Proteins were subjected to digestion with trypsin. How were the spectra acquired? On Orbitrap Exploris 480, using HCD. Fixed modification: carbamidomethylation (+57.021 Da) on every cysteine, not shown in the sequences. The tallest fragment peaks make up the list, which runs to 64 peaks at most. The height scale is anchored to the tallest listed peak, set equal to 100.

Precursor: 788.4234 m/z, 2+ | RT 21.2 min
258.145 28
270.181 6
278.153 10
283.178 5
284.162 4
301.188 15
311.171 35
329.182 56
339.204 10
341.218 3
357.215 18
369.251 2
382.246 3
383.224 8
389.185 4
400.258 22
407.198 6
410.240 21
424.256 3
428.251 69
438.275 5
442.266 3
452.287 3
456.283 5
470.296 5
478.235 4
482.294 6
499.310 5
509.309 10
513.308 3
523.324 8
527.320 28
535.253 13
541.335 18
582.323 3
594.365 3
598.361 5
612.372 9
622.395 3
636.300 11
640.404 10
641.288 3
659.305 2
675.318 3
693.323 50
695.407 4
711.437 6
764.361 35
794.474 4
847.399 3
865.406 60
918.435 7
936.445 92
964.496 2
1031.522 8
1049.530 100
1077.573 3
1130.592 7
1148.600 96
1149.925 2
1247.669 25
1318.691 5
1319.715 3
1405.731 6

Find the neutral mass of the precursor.
Evaluating 2 × (m/z − 1.00728) gives 1574.832 Da.

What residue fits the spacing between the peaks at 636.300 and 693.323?
The spacing comes out at 57.023. That corresponds to glycine (G), residue mass 57.021.

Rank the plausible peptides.
VASAVVIATAGTGAEMK (99%)

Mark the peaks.
258.145	b3
270.181	AVV internal
278.153	y2
301.188	a4
311.171	b4-H2O
329.182	b4
357.215	SAVV internal
389.185	y3-H2O
400.258	a5
407.198	y3
410.240	b5-H2O
428.251	b5
478.235	y4
509.309	b6-H2O
527.320	b6
535.253	y5
622.395	b7-H2O
636.300	y6
640.404	b7
675.318	y7-H2O
693.323	y7
711.437	b8
764.361	y8
794.474	b9-H2O
847.399	y9-H2O
865.406	y9
918.435	y10-H2O
936.445	y10
1031.522	y11-H2O
1049.530	y11
1130.592	y12-H2O
1148.600	y12
1247.669	y13
1318.691	y14
1405.731	y15

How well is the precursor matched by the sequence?
The calculated m/z equals 788.4242; accordingly, the error equals -1.0 ppm.